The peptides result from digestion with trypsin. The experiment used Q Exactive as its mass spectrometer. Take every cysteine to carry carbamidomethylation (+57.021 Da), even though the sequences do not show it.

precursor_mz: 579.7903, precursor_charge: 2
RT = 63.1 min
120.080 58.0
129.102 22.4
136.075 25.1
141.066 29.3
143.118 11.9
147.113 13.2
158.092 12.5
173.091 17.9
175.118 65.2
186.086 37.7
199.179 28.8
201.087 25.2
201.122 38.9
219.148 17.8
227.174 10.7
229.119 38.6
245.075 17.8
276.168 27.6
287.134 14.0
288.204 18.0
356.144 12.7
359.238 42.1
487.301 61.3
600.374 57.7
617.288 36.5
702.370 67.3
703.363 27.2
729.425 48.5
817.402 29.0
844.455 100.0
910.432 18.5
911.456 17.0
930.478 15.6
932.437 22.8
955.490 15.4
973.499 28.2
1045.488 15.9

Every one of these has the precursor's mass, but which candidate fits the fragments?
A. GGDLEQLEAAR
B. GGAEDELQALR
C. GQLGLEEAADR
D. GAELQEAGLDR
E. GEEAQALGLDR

Best fit: B
How many b and y ions match? 1 for A, 9 for B, 3 for C, 1 for D and 1 for E.

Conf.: 99%
Marked peaks: y1 175.118, y2 288.204, y3 359.238, y4 487.301, y5 600.374, y6 729.425, y7 844.455, y8 973.499, b3 186.086, y8-H2O 955.490, a3 158.092, int. AE-CO 173.091, int. AE 201.087, int. ED 245.075